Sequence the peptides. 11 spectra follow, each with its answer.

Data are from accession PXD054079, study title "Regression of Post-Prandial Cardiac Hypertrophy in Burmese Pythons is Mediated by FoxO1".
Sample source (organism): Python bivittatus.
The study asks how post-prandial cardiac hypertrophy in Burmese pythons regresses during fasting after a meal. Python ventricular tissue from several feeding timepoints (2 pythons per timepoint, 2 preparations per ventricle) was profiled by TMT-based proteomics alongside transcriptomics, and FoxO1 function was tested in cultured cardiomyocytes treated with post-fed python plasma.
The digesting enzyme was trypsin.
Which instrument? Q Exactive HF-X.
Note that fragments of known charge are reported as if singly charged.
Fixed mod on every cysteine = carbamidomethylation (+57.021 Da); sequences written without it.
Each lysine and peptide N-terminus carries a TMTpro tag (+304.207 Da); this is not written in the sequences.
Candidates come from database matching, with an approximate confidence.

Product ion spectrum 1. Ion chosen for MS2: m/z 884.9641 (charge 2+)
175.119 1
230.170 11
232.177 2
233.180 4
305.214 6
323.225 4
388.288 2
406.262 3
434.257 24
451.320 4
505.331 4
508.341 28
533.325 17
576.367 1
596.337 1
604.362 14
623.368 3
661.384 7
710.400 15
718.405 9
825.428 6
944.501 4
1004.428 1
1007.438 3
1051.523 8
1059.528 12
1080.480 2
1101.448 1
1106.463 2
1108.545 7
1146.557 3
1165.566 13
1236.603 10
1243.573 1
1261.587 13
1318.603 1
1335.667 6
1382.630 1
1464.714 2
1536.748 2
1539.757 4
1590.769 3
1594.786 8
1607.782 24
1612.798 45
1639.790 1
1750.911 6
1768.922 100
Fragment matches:
  451.320 y1 +K
  508.341 y2 +G
  623.368 y3 +N(+0.98)
  710.400 y4 +S
  825.428 y5 +D
  1051.523 y7 +PE
  1108.545 y8 +G
  1165.566 y9 +G
  1236.603 y10 +A
  1335.667 y11 +V
  434.257 b1 +E
  533.325 b2 +V
  604.362 b3 +A
  661.384 b4 +G
  718.405 b5 +G
  944.501 b7 +PE
  1059.528 b8 +D
  1146.557 b9 +S
  1261.587 b10 +N(+0.98)
  1318.603 b11 +G
  1243.573 b10-H2O
  406.262 a1
  505.331 a2
  576.367 a3
  1768.922 precursor
  305.214 tag ion
Suggested sequence: EVAGGPEDSN(+0.98)GK
Confidence: firm

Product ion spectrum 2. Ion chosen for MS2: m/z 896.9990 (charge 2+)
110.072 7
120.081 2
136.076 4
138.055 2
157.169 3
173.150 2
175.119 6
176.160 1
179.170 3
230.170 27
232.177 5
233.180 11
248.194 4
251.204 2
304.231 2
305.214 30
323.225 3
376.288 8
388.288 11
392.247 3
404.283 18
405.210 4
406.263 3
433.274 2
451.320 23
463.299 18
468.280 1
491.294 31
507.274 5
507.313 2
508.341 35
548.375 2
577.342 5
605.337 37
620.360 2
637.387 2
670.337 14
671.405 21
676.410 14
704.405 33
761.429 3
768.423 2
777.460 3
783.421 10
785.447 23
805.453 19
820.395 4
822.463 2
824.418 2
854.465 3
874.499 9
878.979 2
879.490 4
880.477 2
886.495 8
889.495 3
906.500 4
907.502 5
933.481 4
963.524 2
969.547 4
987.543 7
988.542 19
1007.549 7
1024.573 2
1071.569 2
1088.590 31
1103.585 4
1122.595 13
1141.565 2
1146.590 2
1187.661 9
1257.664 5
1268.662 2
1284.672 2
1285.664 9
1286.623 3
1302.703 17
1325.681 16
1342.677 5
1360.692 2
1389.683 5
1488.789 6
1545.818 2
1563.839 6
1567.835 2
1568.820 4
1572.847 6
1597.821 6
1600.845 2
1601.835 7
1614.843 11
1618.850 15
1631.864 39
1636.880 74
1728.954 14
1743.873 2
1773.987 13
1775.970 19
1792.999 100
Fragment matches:
  451.320 y1 +K
  508.341 y2 +G
  671.405 y3 +Y
  785.447 y4 +N
  886.495 y5 +T
  987.543 y6 +T
  1088.590 y7 +T
  1187.661 y8 +V
  491.294 b1 +W
  605.337 b2 +N
  704.405 b3 +V
  805.453 b4 +T
  906.500 b5 +T
  1007.549 b6 +T
  768.423 y4-NH3
  1071.569 y7-NH3
  1103.585 b7-H2O
  463.299 a1
  577.342 a2
  676.410 a3
  777.460 a4
  136.076 immonium Y
  305.214 tag ion
  907.502 b5 isotope
  988.542 y6 isotope
Suggested sequence: WNVTTTNYGK via the M+1 peak
Confidence: firm

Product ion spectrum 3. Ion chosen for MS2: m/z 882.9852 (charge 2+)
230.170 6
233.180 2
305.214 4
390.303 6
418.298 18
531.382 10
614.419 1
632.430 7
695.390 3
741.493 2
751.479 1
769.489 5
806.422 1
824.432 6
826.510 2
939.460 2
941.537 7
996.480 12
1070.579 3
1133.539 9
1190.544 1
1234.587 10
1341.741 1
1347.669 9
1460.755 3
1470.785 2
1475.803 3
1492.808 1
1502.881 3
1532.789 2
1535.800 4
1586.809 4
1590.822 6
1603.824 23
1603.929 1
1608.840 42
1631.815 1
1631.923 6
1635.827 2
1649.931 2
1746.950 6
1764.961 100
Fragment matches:
  695.390 y3 +KED
  824.432 y4 +E
  939.460 y5 +D
  996.480 y6 +G
  1133.539 y7 +H
  1234.587 y8 +T
  1347.669 y9 +I
  418.298 b1 +I
  531.382 b2 +I
  632.430 b3 +T
  769.489 b4 +H
  826.510 b5 +G
  941.537 b6 +D
  1070.579 b7 +E
  1502.881 b8 +K
  1631.923 b9 +E
  806.422 y4-H2O
  614.419 b3-H2O
  751.479 b4-H2O
  390.303 a1
  741.493 a4
  1603.929 a9
  1764.961 precursor
  305.214 tag ion
Suggested sequence: IITHGDEKED
Confidence: firm

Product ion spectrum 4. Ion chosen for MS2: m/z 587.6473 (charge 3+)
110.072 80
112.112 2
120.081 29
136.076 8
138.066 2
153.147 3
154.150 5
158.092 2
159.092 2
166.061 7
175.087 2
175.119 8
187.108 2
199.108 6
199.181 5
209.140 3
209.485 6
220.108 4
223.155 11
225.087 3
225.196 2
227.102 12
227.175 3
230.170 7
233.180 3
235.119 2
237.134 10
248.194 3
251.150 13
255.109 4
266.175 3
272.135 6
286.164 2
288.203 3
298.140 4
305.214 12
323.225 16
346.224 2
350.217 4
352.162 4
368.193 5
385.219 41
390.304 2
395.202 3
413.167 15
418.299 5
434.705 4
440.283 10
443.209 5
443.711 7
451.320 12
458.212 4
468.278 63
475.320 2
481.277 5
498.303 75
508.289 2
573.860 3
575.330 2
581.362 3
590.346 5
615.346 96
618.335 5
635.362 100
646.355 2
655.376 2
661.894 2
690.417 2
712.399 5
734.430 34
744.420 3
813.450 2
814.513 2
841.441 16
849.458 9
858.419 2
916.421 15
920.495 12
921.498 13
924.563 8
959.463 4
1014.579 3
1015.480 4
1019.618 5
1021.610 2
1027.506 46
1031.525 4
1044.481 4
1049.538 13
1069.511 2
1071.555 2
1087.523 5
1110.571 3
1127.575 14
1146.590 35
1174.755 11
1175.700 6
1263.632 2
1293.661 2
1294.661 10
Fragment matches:
  175.119 y1 +R
  272.135 y2 +D(-18.01)
  385.219 y3 +L
  498.303 y4 +L
  635.362 y5 +H
  734.430 y6 +V
  849.458 y7 +D
  920.495 y8 +A
  1049.538 y9 +E
  1146.590 y10 +P
  1293.661 y11 +F
  468.278 b1 +Y
  615.346 b2 +F
  712.399 b3 +P
  841.441 b4 +E
  1027.506 b6 +AD
  1263.632 b8 +VH
  158.092 y1-NH3
  255.109 y2-NH3
  368.193 y3-NH3
  481.277 y4-NH3
  618.335 y5-NH3
  1031.525 y9-H2O
  440.283 a1
  813.450 a4
  199.108 int. PE-CO
  199.181 int. LL-CO
  209.140 int. VH-CO
  223.155 int. HL-CO
  227.102 int. PE
  227.175 int. LL
  237.134 int. VH
  251.150 int. HL
  298.140 int. PEA
  350.217 int. VHL
  352.162 int. DVH
  413.167 int. PEAD
  110.072 immonium H
  120.081 immonium F
  136.076 immonium Y
  305.214 tag ion
  921.498 y8 isotope
Suggested sequence: YFPEADVHLLD(-18.01)R
Confidence: good

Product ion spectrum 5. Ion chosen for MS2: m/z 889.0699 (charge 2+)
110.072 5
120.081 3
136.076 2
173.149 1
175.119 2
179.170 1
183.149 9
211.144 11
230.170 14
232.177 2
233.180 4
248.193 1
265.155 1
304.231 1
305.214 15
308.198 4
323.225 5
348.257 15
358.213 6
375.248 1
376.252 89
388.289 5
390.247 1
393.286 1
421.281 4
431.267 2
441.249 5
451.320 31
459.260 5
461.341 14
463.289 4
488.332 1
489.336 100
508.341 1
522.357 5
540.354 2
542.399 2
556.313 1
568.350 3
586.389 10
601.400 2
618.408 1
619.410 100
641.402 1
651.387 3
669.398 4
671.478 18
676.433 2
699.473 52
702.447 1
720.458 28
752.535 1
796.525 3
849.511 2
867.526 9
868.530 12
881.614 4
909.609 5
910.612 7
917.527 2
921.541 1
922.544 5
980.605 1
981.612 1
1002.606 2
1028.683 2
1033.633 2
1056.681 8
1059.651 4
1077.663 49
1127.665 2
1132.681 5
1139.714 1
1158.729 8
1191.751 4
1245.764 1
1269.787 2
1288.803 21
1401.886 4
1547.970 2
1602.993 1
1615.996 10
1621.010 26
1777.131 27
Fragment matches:
  451.320 y1 +K
  522.357 y2 +A
  619.410 y3 +P
  720.458 y4 +T
  867.526 y5 +F
  980.605 y6 +I
  1077.663 y7 +P
  376.252 b1 +A
  489.336 b2 +L
  586.389 b3 +P
  699.473 b4 +L
  796.525 b5 +P
  909.609 b6 +I
  1056.681 b7 +F
  601.400 y3-H2O
  702.447 y4-H2O
  849.511 y5-H2O
  1059.651 y7-H2O
  1269.787 y9-H2O
  1139.714 b8-H2O
  348.257 a1
  461.341 a2
  671.478 a4
  881.614 a6
  1028.683 a7
  183.149 int. LP-CO
  211.144 int. LP
  308.198 int. PLP
  358.213 int. PIF
  421.281 int. LPLP
  459.260 int. PIFT
  556.313 int. PIFTP
  568.350 int. PLPIF
  669.398 int. PLPIFT
  120.081 immonium F
  305.214 tag ion
  868.530 y5 isotope
  910.612 b6 isotope
  981.612 y6 isotope
Suggested sequence: ALPLPIFTPAK via the M+1 peak
Confidence: firm

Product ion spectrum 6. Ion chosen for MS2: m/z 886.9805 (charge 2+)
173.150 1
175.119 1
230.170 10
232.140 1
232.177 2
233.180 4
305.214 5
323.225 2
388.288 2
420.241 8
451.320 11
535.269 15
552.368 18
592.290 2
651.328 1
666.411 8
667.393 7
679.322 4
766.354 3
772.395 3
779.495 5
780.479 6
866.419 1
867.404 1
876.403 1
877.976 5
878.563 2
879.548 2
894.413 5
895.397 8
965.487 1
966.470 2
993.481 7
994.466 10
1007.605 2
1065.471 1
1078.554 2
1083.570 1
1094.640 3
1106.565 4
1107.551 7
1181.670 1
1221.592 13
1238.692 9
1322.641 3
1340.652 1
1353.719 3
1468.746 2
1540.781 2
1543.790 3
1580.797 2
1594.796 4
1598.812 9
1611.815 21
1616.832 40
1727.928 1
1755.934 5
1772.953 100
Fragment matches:
  451.320 y1 +K
  552.368 y2 +T
  667.393 y3 +N(+0.98)
  780.479 y4 +I
  879.548 y5 +V
  1007.605 y6 +Q
  1094.640 y7 +S
  1181.670 y8 +S
  1238.692 y9 +G
  1353.719 y10 +D
  420.241 b1 +D
  535.269 b2 +D
  592.290 b3 +G
  679.322 b4 +S
  766.354 b5 +S
  894.413 b6 +Q
  993.481 b7 +V
  1106.565 b8 +I
  1221.592 b9 +N(+0.98)
  1322.641 b10 +T
  876.403 b6-H2O
  651.328 a4
  866.419 a6
  965.487 a7
  877.976 precursor-H2O++
  1772.953 precursor
  305.214 tag ion
Suggested sequence: DDGSSQVIN(+0.98)TK
Confidence: good

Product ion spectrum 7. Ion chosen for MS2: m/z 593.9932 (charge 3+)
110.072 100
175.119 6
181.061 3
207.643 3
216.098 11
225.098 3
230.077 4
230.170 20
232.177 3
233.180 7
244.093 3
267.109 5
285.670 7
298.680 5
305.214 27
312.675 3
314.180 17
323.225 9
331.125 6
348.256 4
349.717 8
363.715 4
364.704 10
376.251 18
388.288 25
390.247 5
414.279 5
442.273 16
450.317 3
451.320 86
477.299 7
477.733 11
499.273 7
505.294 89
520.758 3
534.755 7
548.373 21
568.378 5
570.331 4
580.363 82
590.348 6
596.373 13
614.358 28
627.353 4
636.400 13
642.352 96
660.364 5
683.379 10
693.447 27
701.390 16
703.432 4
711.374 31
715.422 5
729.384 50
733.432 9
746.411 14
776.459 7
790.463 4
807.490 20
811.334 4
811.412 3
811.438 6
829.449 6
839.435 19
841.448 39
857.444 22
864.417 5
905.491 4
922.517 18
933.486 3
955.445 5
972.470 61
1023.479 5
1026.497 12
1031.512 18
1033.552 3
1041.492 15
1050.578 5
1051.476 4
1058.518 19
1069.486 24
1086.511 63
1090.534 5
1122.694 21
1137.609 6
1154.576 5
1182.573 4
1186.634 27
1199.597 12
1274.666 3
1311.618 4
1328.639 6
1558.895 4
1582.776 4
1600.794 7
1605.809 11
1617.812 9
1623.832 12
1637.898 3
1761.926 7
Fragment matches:
  451.320 y1 +K
  580.363 y2 +E
  693.447 y3 +L
  807.490 y4 +N
  922.517 y5 +D
  1050.578 y6 +Q
  1137.609 y7 +S
  1274.666 y8 +H
  376.251 b1 +A
  505.294 b2 +E
  642.352 b3 +H
  729.384 b4 +S
  857.444 b5 +Q
  972.470 b6 +D
  1086.511 b7 +N
  1199.597 b8 +L
  1328.639 b9 +E
  790.463 y4-NH3
  905.491 y5-NH3
  1033.552 y6-NH3
  312.675 b3-H2O++
  711.374 b4-H2O
  839.435 b5-H2O
  955.445 b6-NH3
  477.733 b6-H2O++
  1069.486 b7-NH3
  534.755 b7-H2O++
  1182.573 b8-NH3
  1311.618 b9-NH3
  348.256 a1
  477.299 a2
  614.358 a3
  701.390 a4
  829.449 a5
  1058.518 a7
  216.098 int. SQ
  225.098 int. HS
  230.077 int. DN
  244.093 int. QD
  267.109 int. EH
  331.125 int. SQD
  110.072 immonium H
  305.214 tag ion
Suggested sequence: AEHSQDNLEK via the M+1 peak
Confidence: firm

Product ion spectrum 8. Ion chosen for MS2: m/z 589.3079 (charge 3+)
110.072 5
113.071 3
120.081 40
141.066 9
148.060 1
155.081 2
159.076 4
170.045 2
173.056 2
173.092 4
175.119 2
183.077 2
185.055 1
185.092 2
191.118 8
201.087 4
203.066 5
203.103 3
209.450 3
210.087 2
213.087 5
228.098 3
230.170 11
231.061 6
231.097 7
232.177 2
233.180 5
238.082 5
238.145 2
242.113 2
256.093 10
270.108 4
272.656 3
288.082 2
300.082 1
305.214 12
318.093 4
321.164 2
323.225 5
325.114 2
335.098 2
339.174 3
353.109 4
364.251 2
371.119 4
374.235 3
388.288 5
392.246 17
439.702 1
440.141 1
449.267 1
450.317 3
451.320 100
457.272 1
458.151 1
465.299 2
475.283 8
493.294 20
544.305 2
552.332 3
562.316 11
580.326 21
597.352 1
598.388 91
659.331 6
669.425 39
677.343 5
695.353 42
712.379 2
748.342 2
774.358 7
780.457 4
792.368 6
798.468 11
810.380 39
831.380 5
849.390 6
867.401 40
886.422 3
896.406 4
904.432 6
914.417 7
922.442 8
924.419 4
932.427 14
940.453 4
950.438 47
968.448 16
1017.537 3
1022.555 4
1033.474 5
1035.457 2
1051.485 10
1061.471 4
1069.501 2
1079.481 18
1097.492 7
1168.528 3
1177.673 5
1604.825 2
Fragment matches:
  451.320 y1 +K
  598.388 y2 +F
  669.425 y3 +A
  798.468 y4 +E
  392.246 b1 +S
  493.294 b2 +T
  580.326 b3 +S
  695.353 b4 +D
  810.380 b5 +N(+0.98)
  867.401 b6 +G
  968.448 b7 +T
  1097.492 b8 +E
  1168.528 b9 +A
  780.457 y4-H2O
  475.283 b2-H2O
  562.316 b3-H2O
  677.343 b4-H2O
  792.368 b5-H2O
  849.390 b6-H2O
  950.438 b7-H2O
  1079.481 b8-H2O
  364.251 a1
  465.299 a2
  552.332 a3
  940.453 a7
  1069.501 a8
  141.066 int. GT-H2O
  159.076 int. GT
  173.056 int. N(+0.98)G
  173.092 int. EA-CO
  183.077 int. EA-H2O
  185.055 int. SD-H2O
  201.087 int. EA
  203.066 int. SD
  203.103 int. TE-CO
  213.087 int. TE-H2O
  231.061 int. DN(+0.98)
  231.097 int. TE
  288.082 int. DN(+0.98)G
  300.082 int. SDN(+0.98)-H2O
  318.093 int. SDN(+0.98)
  120.081 immonium F
  305.214 tag ion
Suggested sequence: STSDN(+0.98)GTEAFK
Confidence: firm

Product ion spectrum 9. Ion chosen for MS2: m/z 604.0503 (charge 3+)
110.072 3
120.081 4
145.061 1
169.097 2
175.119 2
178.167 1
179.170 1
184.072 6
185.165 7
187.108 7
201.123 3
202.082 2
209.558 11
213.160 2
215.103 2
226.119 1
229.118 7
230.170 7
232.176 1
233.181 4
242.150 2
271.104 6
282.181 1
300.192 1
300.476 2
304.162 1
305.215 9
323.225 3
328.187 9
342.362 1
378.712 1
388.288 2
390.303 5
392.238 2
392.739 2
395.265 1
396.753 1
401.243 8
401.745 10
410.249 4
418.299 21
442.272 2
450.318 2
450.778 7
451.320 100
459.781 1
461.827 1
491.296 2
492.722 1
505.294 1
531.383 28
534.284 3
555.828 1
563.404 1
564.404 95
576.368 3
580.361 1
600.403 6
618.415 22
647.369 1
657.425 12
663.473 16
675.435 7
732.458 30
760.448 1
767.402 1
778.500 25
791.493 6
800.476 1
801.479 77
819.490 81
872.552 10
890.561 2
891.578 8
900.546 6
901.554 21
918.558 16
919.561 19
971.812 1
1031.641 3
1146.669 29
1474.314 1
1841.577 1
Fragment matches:
  451.320 y1 +K
  564.404 y2 +I
  663.473 y3 +V
  778.500 y4 +D
  891.578 y5 +L
  418.299 b1 +L
  531.383 b2 +L
  618.415 b3 +S
  675.435 b4 +G
  732.458 b5 +G
  819.490 b6 +S
  918.558 b7 +V
  1031.641 b8 +L
  1146.669 b9 +D
  600.403 b3-H2O
  657.425 b4-H2O
  801.479 b6-H2O
  900.546 b7-H2O
  390.303 a1
  791.493 a6
  890.561 a7
  145.061 int. SG
  169.097 int. SV-H2O
  184.072 int. SGG-H2O
  185.165 int. VL-CO
  187.108 int. SV
  201.123 int. LS
  202.082 int. SGG
  213.160 int. VL
  215.103 int. DV
  229.118 int. LD
  282.181 int. SVL-H2O
  300.192 int. SVL
  328.187 int. VLD
  305.215 tag ion
  901.554 b7-H2O isotope
  919.561 b7 isotope
Suggested sequence: LLSGGSVLDVIK via the M+1 peak
Confidence: firm

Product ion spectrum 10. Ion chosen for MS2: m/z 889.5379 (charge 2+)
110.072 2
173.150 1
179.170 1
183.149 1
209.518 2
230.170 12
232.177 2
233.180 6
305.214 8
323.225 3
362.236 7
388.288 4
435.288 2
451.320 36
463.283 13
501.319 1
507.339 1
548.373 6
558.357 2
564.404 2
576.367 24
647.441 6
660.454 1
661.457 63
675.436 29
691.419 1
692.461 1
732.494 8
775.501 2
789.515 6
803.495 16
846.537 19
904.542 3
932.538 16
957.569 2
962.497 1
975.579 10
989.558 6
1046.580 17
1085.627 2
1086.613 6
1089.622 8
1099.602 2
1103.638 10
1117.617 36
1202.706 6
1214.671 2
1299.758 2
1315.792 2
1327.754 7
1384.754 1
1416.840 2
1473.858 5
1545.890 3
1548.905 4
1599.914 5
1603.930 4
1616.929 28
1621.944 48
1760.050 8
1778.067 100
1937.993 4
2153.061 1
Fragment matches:
  451.320 y1 +K
  564.404 y2 +I
  661.457 y3 +P
  732.494 y4 +A
  789.515 y5 +G
  846.537 y6 +G
  975.579 y7 +E
  1103.638 y8 +Q
  1202.706 y9 +V
  1315.792 y10 +L
  1416.840 y11 +T
  362.236 b1 +G
  463.283 b2 +T
  576.367 b3 +L
  675.436 b4 +V
  803.495 b5 +Q
  932.538 b6 +E
  989.558 b7 +G
  1046.580 b8 +G
  1117.617 b9 +A
  1214.671 b10 +P
  1327.754 b11 +I
  957.569 y7-H2O
  1085.627 y8-H2O
  1086.613 y8-NH3
  558.357 b3-H2O
  1099.602 b9-H2O
  435.288 a2
  548.373 a3
  647.441 a4
  775.501 a5
  904.542 a6
  1089.622 a9
  1299.758 a11
  1778.067 precursor
  305.214 tag ion
Suggested sequence: GTLVQEGGAPIK
Confidence: firm

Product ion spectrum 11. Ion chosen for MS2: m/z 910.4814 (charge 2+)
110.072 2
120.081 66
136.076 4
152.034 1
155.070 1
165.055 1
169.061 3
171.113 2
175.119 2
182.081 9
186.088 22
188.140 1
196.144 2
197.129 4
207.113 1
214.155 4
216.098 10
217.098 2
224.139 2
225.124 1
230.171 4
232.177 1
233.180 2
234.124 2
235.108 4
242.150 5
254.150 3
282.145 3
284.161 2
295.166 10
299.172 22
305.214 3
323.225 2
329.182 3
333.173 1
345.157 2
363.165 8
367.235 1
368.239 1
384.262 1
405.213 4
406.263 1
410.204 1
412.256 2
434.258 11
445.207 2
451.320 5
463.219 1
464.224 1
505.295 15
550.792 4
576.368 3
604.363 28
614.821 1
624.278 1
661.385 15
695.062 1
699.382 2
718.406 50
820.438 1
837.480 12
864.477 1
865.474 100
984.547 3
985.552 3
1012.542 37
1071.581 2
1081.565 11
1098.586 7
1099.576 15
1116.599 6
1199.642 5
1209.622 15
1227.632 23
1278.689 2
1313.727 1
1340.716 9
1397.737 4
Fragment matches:
  182.081 y1 +Y
  295.166 y2 +L
  434.258 b1 +E
  505.295 b2 +A
  604.363 b3 +V
  661.385 b4 +G
  718.406 b5 +G
  865.474 b6 +F
  1012.542 b7 +F
  1099.576 b8 +S
  1227.632 b9 +Q
  1340.716 b10 +I
  1397.737 b11 +G
  405.213 y3-H2O
  463.219 y4-NH3
  1081.565 b8-H2O
  1209.622 b9-H2O
  406.263 a1
  576.368 a3
  837.480 a6
  984.547 a7
  1071.581 a8
  1199.642 a9
  171.113 int. AV
  186.088 int. GQ
  207.113 int. FS-CO
  214.155 int. QI-CO
  216.098 int. SQ
  217.098 int. FS-H2O
  235.108 int. FS
  242.150 int. QI
  299.172 int. QIG
  329.182 int. SQI
  345.157 int. FSQ-H2O
  363.165 int. FSQ
  412.256 int. IGQL
  120.081 immonium F
  136.076 immonium Y
  305.214 tag ion
  985.552 a7 isotope
Suggested sequence: EAVGGFFSQIGQLY
Confidence: firm